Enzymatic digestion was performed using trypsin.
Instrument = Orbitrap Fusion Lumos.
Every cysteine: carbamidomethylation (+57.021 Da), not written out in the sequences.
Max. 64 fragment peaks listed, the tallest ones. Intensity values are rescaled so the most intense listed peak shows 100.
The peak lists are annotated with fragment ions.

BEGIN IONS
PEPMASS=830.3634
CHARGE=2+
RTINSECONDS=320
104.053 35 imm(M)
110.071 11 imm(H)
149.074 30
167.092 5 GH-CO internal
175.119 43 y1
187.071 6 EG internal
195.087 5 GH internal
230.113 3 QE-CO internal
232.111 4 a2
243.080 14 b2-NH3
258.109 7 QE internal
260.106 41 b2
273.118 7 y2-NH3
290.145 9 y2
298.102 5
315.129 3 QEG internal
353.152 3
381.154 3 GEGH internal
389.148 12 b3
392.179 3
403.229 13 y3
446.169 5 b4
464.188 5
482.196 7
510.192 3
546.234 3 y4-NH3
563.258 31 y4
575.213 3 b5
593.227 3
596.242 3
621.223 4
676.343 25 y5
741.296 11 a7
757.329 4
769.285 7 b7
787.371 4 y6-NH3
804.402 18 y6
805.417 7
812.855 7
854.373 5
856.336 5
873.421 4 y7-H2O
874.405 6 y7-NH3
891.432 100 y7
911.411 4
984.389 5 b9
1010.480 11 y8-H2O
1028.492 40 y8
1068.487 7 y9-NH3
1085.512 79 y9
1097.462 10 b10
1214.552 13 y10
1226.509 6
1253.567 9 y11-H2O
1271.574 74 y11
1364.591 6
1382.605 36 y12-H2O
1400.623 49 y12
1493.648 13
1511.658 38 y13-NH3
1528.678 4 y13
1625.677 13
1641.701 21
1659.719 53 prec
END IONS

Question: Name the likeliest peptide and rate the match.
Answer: MQEGEGHSQLCLDR 0.99

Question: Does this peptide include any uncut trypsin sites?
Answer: Count: 0.

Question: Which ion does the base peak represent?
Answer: m/z 891.432 is labelled y7, which refers to the last 7 residues (SQLCLDR), charge 1+.

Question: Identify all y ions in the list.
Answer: y1, y2, y3, y4, y5, y6, y7, y8, y9, y10, y11, y12 and y13.